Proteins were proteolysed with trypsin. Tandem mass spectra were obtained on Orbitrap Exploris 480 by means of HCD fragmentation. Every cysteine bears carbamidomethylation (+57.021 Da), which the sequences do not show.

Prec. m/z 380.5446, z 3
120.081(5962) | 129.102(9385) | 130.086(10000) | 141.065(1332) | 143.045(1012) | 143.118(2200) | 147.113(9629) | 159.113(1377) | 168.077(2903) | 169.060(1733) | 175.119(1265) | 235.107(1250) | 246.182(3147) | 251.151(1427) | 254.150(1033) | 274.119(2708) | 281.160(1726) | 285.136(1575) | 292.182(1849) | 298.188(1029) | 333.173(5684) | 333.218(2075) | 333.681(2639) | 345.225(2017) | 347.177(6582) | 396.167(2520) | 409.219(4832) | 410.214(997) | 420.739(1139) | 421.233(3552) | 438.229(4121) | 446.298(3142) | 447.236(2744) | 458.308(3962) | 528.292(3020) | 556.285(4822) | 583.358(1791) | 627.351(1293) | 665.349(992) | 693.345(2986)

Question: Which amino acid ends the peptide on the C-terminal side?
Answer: It is lysine (K).

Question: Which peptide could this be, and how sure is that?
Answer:
1. [-17.0265]-QGLQFHLSVK	99%

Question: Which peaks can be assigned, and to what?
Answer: 147.11: y1; 246.18: y2; 333.22: y3; 446.30: y4; 583.36: y5; 292.18: y5²⁺; 169.06: b2; 129.10: y1-H2O; 130.09: y1-NH3; 420.74: y7-H2O²⁺; 421.23: y7-NH3²⁺; 141.07: a2; 254.15: a3; 120.08: immonium F